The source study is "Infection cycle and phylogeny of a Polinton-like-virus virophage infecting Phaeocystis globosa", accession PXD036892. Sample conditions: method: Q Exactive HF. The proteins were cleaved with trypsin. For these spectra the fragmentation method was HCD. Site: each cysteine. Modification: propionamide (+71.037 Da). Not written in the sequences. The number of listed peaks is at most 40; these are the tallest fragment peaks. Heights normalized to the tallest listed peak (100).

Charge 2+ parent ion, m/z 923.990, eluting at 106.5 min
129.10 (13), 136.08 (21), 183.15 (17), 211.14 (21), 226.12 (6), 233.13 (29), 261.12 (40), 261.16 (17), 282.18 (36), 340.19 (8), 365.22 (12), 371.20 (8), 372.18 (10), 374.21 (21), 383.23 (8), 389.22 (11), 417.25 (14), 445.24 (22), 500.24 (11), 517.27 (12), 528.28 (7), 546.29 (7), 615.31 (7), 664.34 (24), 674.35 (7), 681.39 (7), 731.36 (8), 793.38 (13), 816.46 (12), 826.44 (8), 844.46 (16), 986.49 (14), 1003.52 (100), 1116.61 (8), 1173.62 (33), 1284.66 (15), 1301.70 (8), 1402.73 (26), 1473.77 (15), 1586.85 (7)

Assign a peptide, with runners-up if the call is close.
- YPLATQGLPLEFQQNK, 99%

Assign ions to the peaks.
y(1)-H2O at 129.10, Y immonium at 136.08, internal PL-CO at 183.15, internal PL at 211.14, a(2) at 233.13, b(2) at 261.12, y(2) at 261.16, internal PLA at 282.18, internal PLE at 340.19, y(3)-H2O at 371.20, y(3)-NH3 at 372.18, b(3) at 374.21, internal PLAT at 383.23, y(3) at 389.22, a(4) at 417.25, b(4) at 445.24, y(4)-NH3 at 500.24, y(4) at 517.27, b(5)-H2O at 528.28, b(5) at 546.29, internal PLEFQ at 615.31, y(5) at 664.34, b(6) at 674.35, b(7) at 731.36, y(6) at 793.38, a(8) at 816.46, b(8)-H2O at 826.44, b(8) at 844.46, y(8)-NH3 at 986.49, y(8) at 1003.52, y(9) at 1116.61, y(10) at 1173.62, y(11)-NH3 at 1284.66, y(11) at 1301.70, y(12) at 1402.73, y(13) at 1473.77

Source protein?
UTP--glucose-1-phosphate uridylyltransferase (PANT1444_LOCUS7698, A0A7S0EGG7, Phaeocystis antarctica), residues 152 to 167.

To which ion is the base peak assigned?
The peak at m/z 1003.52 is y(8): the last 8 residues (PLEFQQNK), charge 1+.

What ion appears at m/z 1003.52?
m/z 1003.52: y(8), the last 8 residues (PLEFQQNK), charge 1+.